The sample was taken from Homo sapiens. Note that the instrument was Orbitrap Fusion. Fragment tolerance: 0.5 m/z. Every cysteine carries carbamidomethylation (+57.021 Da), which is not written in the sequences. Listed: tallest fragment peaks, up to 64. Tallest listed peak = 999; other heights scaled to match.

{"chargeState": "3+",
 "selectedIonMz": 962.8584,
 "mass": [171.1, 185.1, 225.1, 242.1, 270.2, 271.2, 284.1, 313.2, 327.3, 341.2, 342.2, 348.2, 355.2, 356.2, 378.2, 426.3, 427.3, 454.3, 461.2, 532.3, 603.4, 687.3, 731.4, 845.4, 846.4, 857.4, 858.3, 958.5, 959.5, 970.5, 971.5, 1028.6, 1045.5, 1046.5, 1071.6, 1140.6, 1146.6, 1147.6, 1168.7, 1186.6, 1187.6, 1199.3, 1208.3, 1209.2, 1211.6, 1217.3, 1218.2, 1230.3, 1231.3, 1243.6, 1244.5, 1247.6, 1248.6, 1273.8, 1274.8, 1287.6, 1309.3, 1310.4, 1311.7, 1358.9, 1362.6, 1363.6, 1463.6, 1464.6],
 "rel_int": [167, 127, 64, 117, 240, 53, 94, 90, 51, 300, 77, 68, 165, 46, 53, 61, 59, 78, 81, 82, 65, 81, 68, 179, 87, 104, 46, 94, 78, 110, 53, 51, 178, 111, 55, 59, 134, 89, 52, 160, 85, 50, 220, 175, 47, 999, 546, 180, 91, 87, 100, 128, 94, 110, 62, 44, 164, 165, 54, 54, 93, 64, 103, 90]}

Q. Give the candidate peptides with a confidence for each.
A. VAVAIPNR(+10.01)PPDAVLTDTTSLNQAALYR(+10.01)
Estimated confidence: 0.99
Close rivals: -

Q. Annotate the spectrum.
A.
y1: 185.1
y2: 348.2
y3: 461.2
y4: 532.3
y5: 603.4
y6: 731.4
y7: 845.4
y8: 958.5
y9: 1045.5
y10: 1146.6
y11: 1247.6
y12: 1362.6
y13: 1463.6
y21++: 1168.7
y22++: 1217.3
y23++: 1273.8
y24++: 1309.3
y25++: 1358.9
b2: 171.1
b3: 270.2
b4: 341.2
b5: 454.3
b11: 1140.6
b12: 1211.6
y22-H2O++: 1208.3
a3: 242.1
a5: 426.3
y7 iso1: 846.4
y9 iso1: 1046.5
y10 iso1: 1147.6
y11 iso1: 1248.6
y12 iso1: 1363.6
y13 iso1: 1464.6

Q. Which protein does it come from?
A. Peroxisomal multifunctional enzyme type 2 (HSD17B4, P51659), residues 480 to 506.

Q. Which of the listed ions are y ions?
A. y1, y2, y3, y4, y5, y6, y7, y8, y9, y10, y11, y12, y13, y21, y22, y23, y24 and y25.